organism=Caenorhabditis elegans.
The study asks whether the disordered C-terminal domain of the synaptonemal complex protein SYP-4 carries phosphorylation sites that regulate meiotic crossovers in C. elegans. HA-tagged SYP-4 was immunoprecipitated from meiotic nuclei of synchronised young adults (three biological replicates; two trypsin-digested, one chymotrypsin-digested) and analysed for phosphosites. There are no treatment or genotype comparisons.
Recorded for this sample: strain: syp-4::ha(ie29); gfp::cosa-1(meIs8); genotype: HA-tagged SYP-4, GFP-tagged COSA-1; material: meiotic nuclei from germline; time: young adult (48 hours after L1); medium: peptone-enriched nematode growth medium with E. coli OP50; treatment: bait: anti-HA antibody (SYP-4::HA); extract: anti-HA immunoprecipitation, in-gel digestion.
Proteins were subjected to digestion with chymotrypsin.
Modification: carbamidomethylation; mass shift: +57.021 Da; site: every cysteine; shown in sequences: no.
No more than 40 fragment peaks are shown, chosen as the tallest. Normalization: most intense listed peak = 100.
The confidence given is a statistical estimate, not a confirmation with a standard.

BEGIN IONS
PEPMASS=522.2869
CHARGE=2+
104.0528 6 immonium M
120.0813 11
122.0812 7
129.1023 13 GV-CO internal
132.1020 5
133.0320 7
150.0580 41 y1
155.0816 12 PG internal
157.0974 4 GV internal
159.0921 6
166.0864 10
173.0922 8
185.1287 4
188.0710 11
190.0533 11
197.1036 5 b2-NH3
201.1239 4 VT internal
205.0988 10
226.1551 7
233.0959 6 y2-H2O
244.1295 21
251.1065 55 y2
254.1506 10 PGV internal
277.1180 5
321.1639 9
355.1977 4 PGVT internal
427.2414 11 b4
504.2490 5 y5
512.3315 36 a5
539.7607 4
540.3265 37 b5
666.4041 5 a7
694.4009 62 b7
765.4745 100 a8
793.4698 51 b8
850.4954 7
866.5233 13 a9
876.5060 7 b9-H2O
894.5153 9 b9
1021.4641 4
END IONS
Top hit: GRVNLPGVTM
Est. probability: 99%
Mods: none
Theoretical neutral mass: 1042.5593 Da
Intensity explained: 77%
Bonds covered: 5 of 9
Taxon: Caenorhabditis elegans
Cleavage: one end was not made by the enzyme
Order taken from the database: G1-N4, P6-G7